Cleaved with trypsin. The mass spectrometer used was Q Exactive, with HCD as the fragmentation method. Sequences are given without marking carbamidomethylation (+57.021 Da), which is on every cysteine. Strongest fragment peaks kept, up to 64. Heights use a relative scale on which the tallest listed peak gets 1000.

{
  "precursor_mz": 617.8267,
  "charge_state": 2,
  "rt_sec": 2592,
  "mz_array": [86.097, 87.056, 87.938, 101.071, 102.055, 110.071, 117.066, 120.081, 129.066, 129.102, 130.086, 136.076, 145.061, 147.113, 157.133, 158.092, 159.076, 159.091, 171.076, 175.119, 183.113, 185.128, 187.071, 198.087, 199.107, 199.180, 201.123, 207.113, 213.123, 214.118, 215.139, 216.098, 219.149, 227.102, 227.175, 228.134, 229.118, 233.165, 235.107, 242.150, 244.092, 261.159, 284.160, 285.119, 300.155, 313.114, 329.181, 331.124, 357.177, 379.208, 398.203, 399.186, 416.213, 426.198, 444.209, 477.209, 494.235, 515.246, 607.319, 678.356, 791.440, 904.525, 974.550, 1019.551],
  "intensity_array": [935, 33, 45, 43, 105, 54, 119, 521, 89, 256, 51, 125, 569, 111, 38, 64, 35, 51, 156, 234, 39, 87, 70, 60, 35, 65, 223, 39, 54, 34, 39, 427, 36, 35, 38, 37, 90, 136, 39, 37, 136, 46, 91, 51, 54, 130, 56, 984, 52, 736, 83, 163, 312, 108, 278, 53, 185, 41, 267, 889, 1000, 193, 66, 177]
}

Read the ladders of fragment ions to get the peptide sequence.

The uncharged mass of the precursor at m/z 617.8267 (2+) is 1233.639 Da.

Reading from the C-terminal end, the y series starts at water plus a proton (19.018):
y1 175.119: +156.101 = R
y3 379.208: +204.089 = tentatively F + G, order unknown
y4 494.235: +115.027 = D
y5 607.319: +113.084 = L/I
y6 678.356: +71.037 = A
y7 791.440: +113.084 = L/I
y8 904.525: +113.085 = L/I
y9 1019.551: +115.026 = D
Interval from the last y ion to the full peptide (MH+): 215.10 = tentatively N + T, or Q + S, order unknown

With a proton (1.007) as the starting point, the b ladder from the N-terminus reads:
b2 145.061: +144.054 = tentatively G + S, order unknown
b3 216.098: +71.037 = A
b4 331.124: +115.026 = D
b5 444.209: +113.085 = L/I

So far the sequence reads (144.054 Da)ADLLALD(204.089 Da)R, with masses in place of the unread parts. Any L could be I.

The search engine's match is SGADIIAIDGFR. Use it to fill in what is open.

The gap of 144.054 is SG, calculated 144.053.
The gap of 204.089 is GF, calculated 204.090.
Peptide mass: 1233.635 Da (calculated).

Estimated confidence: confident, 99%
Peak annotations: y1 = 175.119, y3 = 379.208, y4 = 494.235, y5 = 607.319, y6 = 678.356, y7 = 791.440, y8 = 904.525, y9 = 1019.551, b2 = 145.061, b3 = 216.098, b4 = 331.124, b5 = 444.209, y1-NH3 = 158.092, y4-NH3 = 477.209, b3-H2O = 198.087, b4-H2O = 313.114, b5-H2O = 426.198, a2 = 117.066, a5 = 416.213, int GA-CO = 101.071, int GA = 129.066, int IA-CO = 157.133, int AD-CO = 159.076, int IA = 185.128, int AD = 187.071, int II-CO = 199.180, int DI-CO = 201.123, int II = 227.175, int DI = 229.118, int GAD = 244.092, int ADI = 300.155, int GADI = 357.177, L/I immonium = 86.097, F immonium = 120.081